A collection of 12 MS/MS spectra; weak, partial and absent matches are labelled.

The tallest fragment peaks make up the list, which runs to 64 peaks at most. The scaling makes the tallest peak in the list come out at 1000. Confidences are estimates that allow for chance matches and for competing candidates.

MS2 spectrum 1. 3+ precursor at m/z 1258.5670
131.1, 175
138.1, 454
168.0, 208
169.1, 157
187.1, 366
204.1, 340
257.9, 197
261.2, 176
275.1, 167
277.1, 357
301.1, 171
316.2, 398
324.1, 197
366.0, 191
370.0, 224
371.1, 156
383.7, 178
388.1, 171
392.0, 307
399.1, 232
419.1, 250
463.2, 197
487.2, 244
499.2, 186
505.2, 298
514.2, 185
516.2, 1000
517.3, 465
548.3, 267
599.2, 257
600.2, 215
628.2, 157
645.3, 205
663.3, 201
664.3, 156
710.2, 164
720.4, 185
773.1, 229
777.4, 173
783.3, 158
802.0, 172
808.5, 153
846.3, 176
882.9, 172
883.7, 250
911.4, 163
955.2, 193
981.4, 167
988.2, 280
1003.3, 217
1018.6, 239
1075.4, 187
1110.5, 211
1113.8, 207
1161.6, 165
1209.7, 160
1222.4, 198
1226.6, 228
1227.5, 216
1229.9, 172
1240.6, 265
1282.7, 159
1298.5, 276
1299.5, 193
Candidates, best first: not identified

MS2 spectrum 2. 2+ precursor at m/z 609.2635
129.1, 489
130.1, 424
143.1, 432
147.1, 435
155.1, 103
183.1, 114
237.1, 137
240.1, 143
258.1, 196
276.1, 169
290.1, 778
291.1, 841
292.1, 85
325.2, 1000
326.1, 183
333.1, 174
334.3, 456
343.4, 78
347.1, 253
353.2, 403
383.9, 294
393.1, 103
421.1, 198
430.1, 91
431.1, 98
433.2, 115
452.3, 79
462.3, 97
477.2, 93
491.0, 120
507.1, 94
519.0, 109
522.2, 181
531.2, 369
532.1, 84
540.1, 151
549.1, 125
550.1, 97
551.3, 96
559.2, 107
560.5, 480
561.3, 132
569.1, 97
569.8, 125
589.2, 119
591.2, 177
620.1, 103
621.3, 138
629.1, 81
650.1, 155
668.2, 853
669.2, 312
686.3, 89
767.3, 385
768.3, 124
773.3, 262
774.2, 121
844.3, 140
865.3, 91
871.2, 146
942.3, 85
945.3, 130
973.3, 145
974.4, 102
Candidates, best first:
* [Dehydrated]-EAGIVHS[Phospho]DAEK | very strong
Marked peaks:
129.1, 489 (y1-H2O)
130.1, 424 (none)
143.1, 432 (none)
147.1, 435 (y1)
155.1, 103 (a2)
183.1, 114 (b2)
237.1, 137 (none)
240.1, 143 (b3)
258.1, 196 (y2-H2O)
276.1, 169 (y2)
290.1, 778 (none)
291.1, 841 (none)
292.1, 85 (none)
325.2, 1000 (a4)
326.1, 183 (none)
333.1, 174 (none)
334.3, 456 (none)
343.4, 78 (none)
347.1, 253 (y3)
353.2, 403 (b4)
383.9, 294 (y6^2)
393.1, 103 (none)
421.1, 198 (none)
430.1, 91 (none)
431.1, 98 (none)
433.2, 115 (y7^2)
452.3, 79 (b5)
462.3, 97 (y4)
477.2, 93 (none)
491.0, 120 (none)
507.1, 94 (none)
519.0, 109 (none)
522.2, 181 (none)
531.2, 369 (y5-H3PO4)
532.1, 84 (y5-H3PO4+i)
540.1, 151 (none)
549.1, 125 (none)
550.1, 97 (none)
551.3, 96 (none)
559.2, 107 (none)
560.5, 480 (precursor-H3PO4^2)
561.3, 132 (none)
569.1, 97 (none)
569.8, 125 (none)
589.2, 119 (b6)
591.2, 177 (none)
620.1, 103 (none)
621.3, 138 (none)
629.1, 81 (y5)
650.1, 155 (none)
668.2, 853 (y6-H3PO4)
669.2, 312 (y6-H3PO4+i)
686.3, 89 (none)
767.3, 385 (y7-H3PO4)
768.3, 124 (y7-H3PO4+i)
773.3, 262 (b8-H3PO4)
774.2, 121 (b8-H3PO4+i)
844.3, 140 (b9-H3PO4)
865.3, 91 (y7)
871.2, 146 (b8)
942.3, 85 (b9)
945.3, 130 (none)
973.3, 145 (b10-H3PO4)
974.4, 102 (b10-H3PO4+i)

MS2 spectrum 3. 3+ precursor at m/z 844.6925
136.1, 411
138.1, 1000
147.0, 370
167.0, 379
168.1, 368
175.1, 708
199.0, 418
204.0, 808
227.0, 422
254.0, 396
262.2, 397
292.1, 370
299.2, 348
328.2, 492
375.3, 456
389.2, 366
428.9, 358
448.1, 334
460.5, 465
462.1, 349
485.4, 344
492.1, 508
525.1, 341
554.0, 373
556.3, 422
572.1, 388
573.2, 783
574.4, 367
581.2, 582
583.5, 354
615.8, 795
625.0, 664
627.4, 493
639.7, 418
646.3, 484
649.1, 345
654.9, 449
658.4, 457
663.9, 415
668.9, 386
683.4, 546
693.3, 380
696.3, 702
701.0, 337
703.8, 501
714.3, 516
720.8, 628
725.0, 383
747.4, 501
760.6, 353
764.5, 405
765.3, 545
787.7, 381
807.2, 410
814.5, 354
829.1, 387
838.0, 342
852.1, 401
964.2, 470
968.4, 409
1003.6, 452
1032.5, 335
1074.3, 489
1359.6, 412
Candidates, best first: unknown

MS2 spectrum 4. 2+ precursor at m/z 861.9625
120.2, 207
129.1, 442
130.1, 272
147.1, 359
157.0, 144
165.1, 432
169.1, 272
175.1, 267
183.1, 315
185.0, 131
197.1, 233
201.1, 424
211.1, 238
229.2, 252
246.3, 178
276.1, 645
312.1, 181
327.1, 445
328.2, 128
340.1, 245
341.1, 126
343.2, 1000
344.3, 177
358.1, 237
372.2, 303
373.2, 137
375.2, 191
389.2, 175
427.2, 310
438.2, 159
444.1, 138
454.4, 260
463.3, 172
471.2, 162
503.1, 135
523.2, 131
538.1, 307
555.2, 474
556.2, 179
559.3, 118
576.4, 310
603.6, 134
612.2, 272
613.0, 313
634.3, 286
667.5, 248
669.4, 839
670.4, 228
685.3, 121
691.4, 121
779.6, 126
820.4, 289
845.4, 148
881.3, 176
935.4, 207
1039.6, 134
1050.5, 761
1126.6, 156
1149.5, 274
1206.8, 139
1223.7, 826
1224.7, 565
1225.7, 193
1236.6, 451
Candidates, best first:
* [Gln->pyro-Glu]-QIFQPSNQQPTKPVK | very strong
Marked peaks:
120.2, 207 (none)
129.1, 442 (y1-H2O)
130.1, 272 (none)
147.1, 359 (y1)
157.0, 144 (none)
165.1, 432 (none)
169.1, 272 (none)
175.1, 267 (none)
183.1, 315 (none)
185.0, 131 (none)
197.1, 233 (a2)
201.1, 424 (none)
211.1, 238 (none)
229.2, 252 (y2-NH3)
246.3, 178 (y2)
276.1, 645 (none)
312.1, 181 (none)
327.1, 445 (none)
328.2, 128 (none)
340.1, 245 (none)
341.1, 126 (none)
343.2, 1000 (y3)
344.3, 177 (none)
358.1, 237 (none)
372.2, 303 (b3)
373.2, 137 (none)
375.2, 191 (none)
389.2, 175 (none)
427.2, 310 (none)
438.2, 159 (none)
444.1, 138 (none)
454.4, 260 (y4-NH3 or y8-H2O^2)
463.3, 172 (y8^2)
471.2, 162 (y4)
503.1, 135 (none)
523.2, 131 (none)
538.1, 307 (none)
555.2, 474 (none)
556.2, 179 (none)
559.3, 118 (none)
576.4, 310 (none)
603.6, 134 (none)
612.2, 272 (none)
613.0, 313 (none)
634.3, 286 (none)
667.5, 248 (none)
669.4, 839 (y6)
670.4, 228 (y6+i)
685.3, 121 (none)
691.4, 121 (none)
779.6, 126 (none)
820.4, 289 (none)
845.4, 148 (none)
881.3, 176 (none)
935.4, 207 (none)
1039.6, 134 (y9)
1050.5, 761 (none)
1126.6, 156 (y10)
1149.5, 274 (none)
1206.8, 139 (none)
1223.7, 826 (y11)
1224.7, 565 (y11+i)
1225.7, 193 (none)
1236.6, 451 (none)

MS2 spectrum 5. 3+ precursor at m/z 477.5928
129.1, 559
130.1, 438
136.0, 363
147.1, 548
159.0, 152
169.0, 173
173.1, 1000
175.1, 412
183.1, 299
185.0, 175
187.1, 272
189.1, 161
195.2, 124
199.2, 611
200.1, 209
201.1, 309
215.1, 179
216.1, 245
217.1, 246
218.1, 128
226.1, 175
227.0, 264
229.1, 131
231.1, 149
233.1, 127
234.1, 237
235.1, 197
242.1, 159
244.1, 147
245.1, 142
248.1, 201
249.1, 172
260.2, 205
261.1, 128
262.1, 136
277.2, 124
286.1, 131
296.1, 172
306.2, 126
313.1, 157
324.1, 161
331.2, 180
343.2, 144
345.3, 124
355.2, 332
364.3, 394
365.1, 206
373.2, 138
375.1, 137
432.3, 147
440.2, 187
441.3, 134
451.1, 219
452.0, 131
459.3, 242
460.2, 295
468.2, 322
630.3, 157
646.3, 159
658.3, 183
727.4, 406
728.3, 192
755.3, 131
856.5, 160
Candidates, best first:
* EVHQPIPK[Acetyl]EPSK | very strong
Marked peaks:
129.1, 559 (y1-H2O)
130.1, 438 (none)
136.0, 363 (none)
147.1, 548 (y1)
159.0, 152 (none)
169.0, 173 (none)
173.1, 1000 (none)
175.1, 412 (none)
183.1, 299 (none)
185.0, 175 (none)
187.1, 272 (none)
189.1, 161 (none)
195.2, 124 (none)
199.2, 611 (none)
200.1, 209 (none)
201.1, 309 (a2)
215.1, 179 (none)
216.1, 245 (y2-H2O)
217.1, 246 (y2-NH3)
218.1, 128 (none)
226.1, 175 (none)
227.0, 264 (none)
229.1, 131 (b2)
231.1, 149 (none)
233.1, 127 (none)
234.1, 237 (y2)
235.1, 197 (none)
242.1, 159 (none)
244.1, 147 (none)
245.1, 142 (none)
248.1, 201 (none)
249.1, 172 (none)
260.2, 205 (none)
261.1, 128 (none)
262.1, 136 (none)
277.2, 124 (none)
286.1, 131 (none)
296.1, 172 (b5^2)
306.2, 126 (none)
313.1, 157 (y3-H2O or y8^3)
324.1, 161 (none)
331.2, 180 (y3)
343.2, 144 (none)
345.3, 124 (none)
355.2, 332 (none)
364.3, 394 (y6^2)
365.1, 206 (none)
373.2, 138 (none)
375.1, 137 (none)
432.3, 147 (none)
440.2, 187 (none)
441.3, 134 (none)
451.1, 219 (none)
452.0, 131 (none)
459.3, 242 (none)
460.2, 295 (y4)
468.2, 322 (none)
630.3, 157 (y5)
646.3, 159 (none)
658.3, 183 (none)
727.4, 406 (y6)
728.3, 192 (y6+i)
755.3, 131 (none)
856.5, 160 (none)

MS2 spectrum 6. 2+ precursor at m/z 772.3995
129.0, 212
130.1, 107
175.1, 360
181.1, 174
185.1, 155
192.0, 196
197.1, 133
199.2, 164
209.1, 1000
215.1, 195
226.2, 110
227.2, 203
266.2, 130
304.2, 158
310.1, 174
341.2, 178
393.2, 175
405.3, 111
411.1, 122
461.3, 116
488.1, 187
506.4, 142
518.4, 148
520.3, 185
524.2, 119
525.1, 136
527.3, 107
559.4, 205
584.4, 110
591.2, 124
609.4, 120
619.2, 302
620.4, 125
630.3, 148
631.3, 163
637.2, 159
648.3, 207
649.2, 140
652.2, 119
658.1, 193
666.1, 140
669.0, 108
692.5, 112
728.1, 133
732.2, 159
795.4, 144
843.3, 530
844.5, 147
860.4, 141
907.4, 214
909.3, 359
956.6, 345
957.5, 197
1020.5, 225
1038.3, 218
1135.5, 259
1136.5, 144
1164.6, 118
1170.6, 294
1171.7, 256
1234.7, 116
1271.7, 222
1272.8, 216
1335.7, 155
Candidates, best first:
* AHTTLLGLANM[Oxidation]ETR | very strong
Marked peaks:
129.0, 212 (none)
130.1, 107 (none)
175.1, 360 (y1)
181.1, 174 (a2)
185.1, 155 (none)
192.0, 196 (none)
197.1, 133 (none)
199.2, 164 (none)
209.1, 1000 (b2)
215.1, 195 (none)
226.2, 110 (none)
227.2, 203 (none)
266.2, 130 (none)
304.2, 158 (none)
310.1, 174 (b3)
341.2, 178 (none)
393.2, 175 (b4-H2O)
405.3, 111 (y3)
411.1, 122 (b4)
461.3, 116 (none)
488.1, 187 (none)
506.4, 142 (b5-H2O)
518.4, 148 (none)
520.3, 185 (none)
524.2, 119 (b5)
525.1, 136 (none)
527.3, 107 (none)
559.4, 205 (none)
584.4, 110 (none)
591.2, 124 (none)
609.4, 120 (a6)
619.2, 302 (b6-H2O)
620.4, 125 (b6-H2O+i)
630.3, 148 (none)
631.3, 163 (none)
637.2, 159 (b6)
648.3, 207 (y5-H2O)
649.2, 140 (none)
652.2, 119 (none)
658.1, 193 (none)
666.1, 140 (y5)
669.0, 108 (none)
692.5, 112 (none)
728.1, 133 (none)
732.2, 159 (none)
795.4, 144 (none)
843.3, 530 (none)
844.5, 147 (none)
860.4, 141 (b9-H2O)
907.4, 214 (y8)
909.3, 359 (none)
956.6, 345 (none)
957.5, 197 (none)
1020.5, 225 (y9)
1038.3, 218 (none)
1135.5, 259 (none)
1136.5, 144 (none)
1164.6, 118 (none)
1170.6, 294 (none)
1171.7, 256 (none)
1234.7, 116 (y11)
1271.7, 222 (none)
1272.8, 216 (none)
1335.7, 155 (y12)

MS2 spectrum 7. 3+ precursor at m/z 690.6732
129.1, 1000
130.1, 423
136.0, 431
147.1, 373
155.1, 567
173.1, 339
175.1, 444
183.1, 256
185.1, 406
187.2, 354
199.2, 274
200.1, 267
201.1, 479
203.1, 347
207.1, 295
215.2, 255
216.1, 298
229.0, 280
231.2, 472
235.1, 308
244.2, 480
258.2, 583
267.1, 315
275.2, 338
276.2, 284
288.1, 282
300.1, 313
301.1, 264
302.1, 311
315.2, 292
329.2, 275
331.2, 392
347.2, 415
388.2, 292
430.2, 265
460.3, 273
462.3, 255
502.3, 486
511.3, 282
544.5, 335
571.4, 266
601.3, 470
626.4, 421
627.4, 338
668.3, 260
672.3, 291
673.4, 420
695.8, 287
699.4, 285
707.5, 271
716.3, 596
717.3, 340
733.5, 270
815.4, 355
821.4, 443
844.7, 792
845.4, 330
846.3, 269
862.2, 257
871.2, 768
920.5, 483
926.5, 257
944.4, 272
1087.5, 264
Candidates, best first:
* FSM[Oxidation]PGFKGEGAEVDVNLQK picked at isotope +1 | very strong
Marked peaks:
129.1, 1000 (y1-H2O)
130.1, 423 (none)
136.0, 431 (none)
147.1, 373 (y1)
155.1, 567 (none)
173.1, 339 (none)
175.1, 444 (none)
183.1, 256 (none)
185.1, 406 (none)
187.2, 354 (none)
199.2, 274 (none)
200.1, 267 (none)
201.1, 479 (none)
203.1, 347 (none)
207.1, 295 (a2)
215.2, 255 (none)
216.1, 298 (none)
229.0, 280 (none)
231.2, 472 (none)
235.1, 308 (b2)
244.2, 480 (none)
258.2, 583 (none)
267.1, 315 (none)
275.2, 338 (y2)
276.2, 284 (none)
288.1, 282 (none)
300.1, 313 (none)
301.1, 264 (none)
302.1, 311 (none)
315.2, 292 (none)
329.2, 275 (none)
331.2, 392 (none)
347.2, 415 (none)
388.2, 292 (y3)
430.2, 265 (none)
460.3, 273 (none)
462.3, 255 (none)
502.3, 486 (y4)
511.3, 282 (none)
544.5, 335 (none)
571.4, 266 (none)
601.3, 470 (y5)
626.4, 421 (none)
627.4, 338 (none)
668.3, 260 (b13-H2O^2)
672.3, 291 (none)
673.4, 420 (none)
695.8, 287 (none)
699.4, 285 (y6-NH3)
707.5, 271 (none)
716.3, 596 (y6)
717.3, 340 (y6+i)
733.5, 270 (none)
815.4, 355 (y7)
821.4, 443 (none)
844.7, 792 (y16^2)
845.4, 330 (none)
846.3, 269 (none)
862.2, 257 (none)
871.2, 768 (none)
920.5, 483 (none)
926.5, 257 (y8-H2O)
944.4, 272 (y8)
1087.5, 264 (none)

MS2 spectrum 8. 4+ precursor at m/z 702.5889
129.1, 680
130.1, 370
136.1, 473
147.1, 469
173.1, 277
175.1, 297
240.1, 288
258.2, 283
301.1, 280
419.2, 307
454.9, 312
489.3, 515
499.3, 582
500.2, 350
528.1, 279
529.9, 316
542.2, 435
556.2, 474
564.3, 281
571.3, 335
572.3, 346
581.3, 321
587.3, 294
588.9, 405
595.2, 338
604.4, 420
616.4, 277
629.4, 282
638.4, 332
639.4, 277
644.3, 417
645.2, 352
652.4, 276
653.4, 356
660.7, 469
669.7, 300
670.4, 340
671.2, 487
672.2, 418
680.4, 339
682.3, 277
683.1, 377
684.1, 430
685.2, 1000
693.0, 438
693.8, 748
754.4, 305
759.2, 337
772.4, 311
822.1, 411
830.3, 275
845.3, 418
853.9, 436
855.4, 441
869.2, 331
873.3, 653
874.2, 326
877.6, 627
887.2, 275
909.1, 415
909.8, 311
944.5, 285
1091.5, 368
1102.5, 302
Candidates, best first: none found

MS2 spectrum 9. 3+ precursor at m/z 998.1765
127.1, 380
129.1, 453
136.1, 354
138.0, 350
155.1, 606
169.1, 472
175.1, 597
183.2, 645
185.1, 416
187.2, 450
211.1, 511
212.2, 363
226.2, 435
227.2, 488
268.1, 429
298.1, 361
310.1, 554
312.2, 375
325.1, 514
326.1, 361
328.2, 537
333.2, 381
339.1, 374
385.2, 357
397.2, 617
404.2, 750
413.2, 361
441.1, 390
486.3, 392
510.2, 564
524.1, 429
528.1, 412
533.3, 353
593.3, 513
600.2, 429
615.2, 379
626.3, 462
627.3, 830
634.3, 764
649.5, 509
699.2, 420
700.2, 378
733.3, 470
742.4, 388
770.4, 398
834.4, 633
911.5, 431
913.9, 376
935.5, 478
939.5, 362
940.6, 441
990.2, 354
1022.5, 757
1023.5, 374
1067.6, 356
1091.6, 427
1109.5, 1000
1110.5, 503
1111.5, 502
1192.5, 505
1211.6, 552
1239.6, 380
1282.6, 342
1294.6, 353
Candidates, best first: none found

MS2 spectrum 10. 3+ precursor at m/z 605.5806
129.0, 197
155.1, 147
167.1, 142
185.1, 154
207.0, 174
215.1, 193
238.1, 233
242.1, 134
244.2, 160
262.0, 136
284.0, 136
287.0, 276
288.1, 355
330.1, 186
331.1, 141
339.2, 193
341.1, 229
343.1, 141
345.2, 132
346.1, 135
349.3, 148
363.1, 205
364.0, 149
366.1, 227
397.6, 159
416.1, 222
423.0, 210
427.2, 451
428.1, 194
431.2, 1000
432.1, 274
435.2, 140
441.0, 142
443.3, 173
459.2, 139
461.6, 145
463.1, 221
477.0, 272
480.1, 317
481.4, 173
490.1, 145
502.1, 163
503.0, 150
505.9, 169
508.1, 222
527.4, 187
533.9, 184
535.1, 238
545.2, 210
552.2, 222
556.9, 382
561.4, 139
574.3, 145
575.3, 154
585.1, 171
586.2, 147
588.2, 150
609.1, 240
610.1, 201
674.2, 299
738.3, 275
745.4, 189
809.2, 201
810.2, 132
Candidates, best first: no peptide assigned

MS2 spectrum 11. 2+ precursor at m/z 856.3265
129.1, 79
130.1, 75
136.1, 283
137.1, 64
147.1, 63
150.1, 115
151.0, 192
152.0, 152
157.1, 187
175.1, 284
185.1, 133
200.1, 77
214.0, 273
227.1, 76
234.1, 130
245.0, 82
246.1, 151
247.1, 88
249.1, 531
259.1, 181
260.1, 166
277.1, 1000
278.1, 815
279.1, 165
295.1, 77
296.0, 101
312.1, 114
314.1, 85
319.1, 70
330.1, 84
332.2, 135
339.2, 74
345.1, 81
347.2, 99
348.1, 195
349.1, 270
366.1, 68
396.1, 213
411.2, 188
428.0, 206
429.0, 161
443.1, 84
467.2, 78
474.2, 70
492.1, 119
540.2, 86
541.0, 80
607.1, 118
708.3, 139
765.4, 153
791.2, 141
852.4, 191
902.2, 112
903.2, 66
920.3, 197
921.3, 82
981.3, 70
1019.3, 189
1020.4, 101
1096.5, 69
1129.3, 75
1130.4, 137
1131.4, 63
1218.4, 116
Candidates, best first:
* TM[Oxidation]FAQVES[Phospho]DDEESK | moderate
* TM[Oxidation]FAQVESDDEES[Phospho]K | very weak
Marked peaks, assuming the first:
129.1, 79 (y1-H2O)
130.1, 75 (none)
136.1, 283 (none)
137.1, 64 (none)
147.1, 63 (y1)
150.1, 115 (none)
151.0, 192 (none)
152.0, 152 (none)
157.1, 187 (none)
175.1, 284 (none)
185.1, 133 (none)
200.1, 77 (none)
214.0, 273 (none)
227.1, 76 (none)
234.1, 130 (y2)
245.0, 82 (none)
246.1, 151 (none)
247.1, 88 (none)
249.1, 531 (b2)
259.1, 181 (none)
260.1, 166 (none)
277.1, 1000 (none)
278.1, 815 (none)
279.1, 165 (none)
295.1, 77 (none)
296.0, 101 (none)
312.1, 114 (none)
314.1, 85 (none)
319.1, 70 (none)
330.1, 84 (none)
332.2, 135 (none)
339.2, 74 (none)
345.1, 81 (y3-H2O)
347.2, 99 (none)
348.1, 195 (none)
349.1, 270 (none)
366.1, 68 (none)
396.1, 213 (b3)
411.2, 188 (none)
428.0, 206 (none)
429.0, 161 (none)
443.1, 84 (none)
467.2, 78 (b4)
474.2, 70 (y4-H2O)
492.1, 119 (y4)
540.2, 86 (none)
541.0, 80 (none)
607.1, 118 (y5)
708.3, 139 (none)
765.4, 153 (none)
791.2, 141 (y7-H3PO4)
852.4, 191 (none)
902.2, 112 (none)
903.2, 66 (none)
920.3, 197 (y8-H3PO4)
921.3, 82 (y8-H3PO4+i)
981.3, 70 (none)
1019.3, 189 (y9-H3PO4)
1020.4, 101 (y9-H3PO4+i)
1096.5, 69 (none)
1129.3, 75 (none)
1130.4, 137 (none)
1131.4, 63 (none)
1218.4, 116 (y11-H3PO4)

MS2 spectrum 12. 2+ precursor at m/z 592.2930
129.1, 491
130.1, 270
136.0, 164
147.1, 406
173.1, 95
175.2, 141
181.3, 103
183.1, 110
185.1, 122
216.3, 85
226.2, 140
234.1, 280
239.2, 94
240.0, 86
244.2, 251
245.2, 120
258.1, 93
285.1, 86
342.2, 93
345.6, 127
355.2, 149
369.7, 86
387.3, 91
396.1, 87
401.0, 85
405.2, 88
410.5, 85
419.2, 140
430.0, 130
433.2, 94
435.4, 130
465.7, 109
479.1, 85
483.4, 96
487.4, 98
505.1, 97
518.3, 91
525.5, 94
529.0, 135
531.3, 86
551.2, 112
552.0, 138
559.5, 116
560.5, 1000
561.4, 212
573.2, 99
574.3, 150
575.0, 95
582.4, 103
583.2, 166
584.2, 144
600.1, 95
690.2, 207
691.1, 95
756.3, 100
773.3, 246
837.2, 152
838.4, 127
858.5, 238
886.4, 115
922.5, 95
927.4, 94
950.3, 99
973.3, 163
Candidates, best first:
* RFEQEM[Oxidation]LSK | very strong
Marked peaks:
129.1, 491 (a1)
130.1, 270 (none)
136.0, 164 (none)
147.1, 406 (y1)
173.1, 95 (none)
175.2, 141 (none)
181.3, 103 (none)
183.1, 110 (none)
185.1, 122 (none)
216.3, 85 (none)
226.2, 140 (none)
234.1, 280 (y2)
239.2, 94 (none)
240.0, 86 (none)
244.2, 251 (none)
245.2, 120 (none)
258.1, 93 (none)
285.1, 86 (none)
342.2, 93 (none)
345.6, 127 (none)
355.2, 149 (none)
369.7, 86 (none)
387.3, 91 (none)
396.1, 87 (none)
401.0, 85 (none)
405.2, 88 (a3)
410.5, 85 (none)
419.2, 140 (none)
430.0, 130 (none)
433.2, 94 (b3)
435.4, 130 (none)
465.7, 109 (none)
479.1, 85 (none)
483.4, 96 (none)
487.4, 98 (none)
505.1, 97 (none)
518.3, 91 (none)
525.5, 94 (none)
529.0, 135 (none)
531.3, 86 (none)
551.2, 112 (none)
552.0, 138 (none)
559.5, 116 (none)
560.5, 1000 (none)
561.4, 212 (none)
573.2, 99 (none)
574.3, 150 (none)
575.0, 95 (none)
582.4, 103 (none)
583.2, 166 (precursor-H2O^2)
584.2, 144 (none)
600.1, 95 (none)
690.2, 207 (b5)
691.1, 95 (b5+i)
756.3, 100 (none)
773.3, 246 (none)
837.2, 152 (b6)
838.4, 127 (none)
858.5, 238 (none)
886.4, 115 (none)
922.5, 95 (none)
927.4, 94 (none)
950.3, 99 (b7)
973.3, 163 (none)

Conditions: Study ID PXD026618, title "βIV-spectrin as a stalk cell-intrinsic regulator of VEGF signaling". Sample from Mus musculus. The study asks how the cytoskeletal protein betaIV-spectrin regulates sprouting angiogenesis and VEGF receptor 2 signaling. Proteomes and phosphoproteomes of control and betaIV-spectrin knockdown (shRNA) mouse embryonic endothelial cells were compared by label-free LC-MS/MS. Acquisition was done on Orbitrap Fusion Lumos. The fragment scans are low resolution (about ±0.5 m/z).